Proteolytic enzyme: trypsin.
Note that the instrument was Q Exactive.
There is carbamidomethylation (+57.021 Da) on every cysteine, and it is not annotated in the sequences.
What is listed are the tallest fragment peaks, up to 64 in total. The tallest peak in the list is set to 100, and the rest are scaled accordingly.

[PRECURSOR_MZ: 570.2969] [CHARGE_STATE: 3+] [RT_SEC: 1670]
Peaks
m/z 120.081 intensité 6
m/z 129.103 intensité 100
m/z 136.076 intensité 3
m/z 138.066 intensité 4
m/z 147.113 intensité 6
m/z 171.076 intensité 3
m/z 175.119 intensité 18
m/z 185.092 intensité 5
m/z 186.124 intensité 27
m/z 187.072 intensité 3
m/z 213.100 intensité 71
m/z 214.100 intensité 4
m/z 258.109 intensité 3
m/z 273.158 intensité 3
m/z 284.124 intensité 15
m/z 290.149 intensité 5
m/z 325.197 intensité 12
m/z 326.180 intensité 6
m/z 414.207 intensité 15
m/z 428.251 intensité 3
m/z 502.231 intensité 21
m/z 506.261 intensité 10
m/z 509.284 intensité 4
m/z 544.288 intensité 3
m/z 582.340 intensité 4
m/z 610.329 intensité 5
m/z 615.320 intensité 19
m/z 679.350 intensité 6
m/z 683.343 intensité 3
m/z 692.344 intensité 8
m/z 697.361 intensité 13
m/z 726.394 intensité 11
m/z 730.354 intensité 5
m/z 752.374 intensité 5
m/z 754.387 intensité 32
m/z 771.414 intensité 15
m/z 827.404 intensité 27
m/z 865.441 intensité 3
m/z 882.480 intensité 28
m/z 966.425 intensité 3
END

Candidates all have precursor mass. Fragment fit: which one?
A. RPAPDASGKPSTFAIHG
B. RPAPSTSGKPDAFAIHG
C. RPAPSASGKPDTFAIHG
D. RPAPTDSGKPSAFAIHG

RPAPSTSGKPDAFAIHG, candidate B.

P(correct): 99%
Peak assignments: 120.081 (immonium F); 185.092 (internal PS); 186.124 (internal GK); 187.072 (internal DA); 213.100 (y2); 273.158 (internal SGK); 284.124 (internal PDA); 290.149 (internal AFA); 325.197 (b3); 326.180 (y3); 414.207 (y8(2+)); 502.231 (internal PDAFA); 509.284 (b5); 544.288 (y5); 610.329 (b6); 615.320 (y6); 679.350 (b7-H2O); 683.343 (b14-H2O(2+)); 692.344 (b14(2+)); 697.361 (b7); 726.394 (a8); 730.354 (y7); 754.387 (b8); 827.404 (y8); 865.441 (b9-NH3); 882.480 (b9)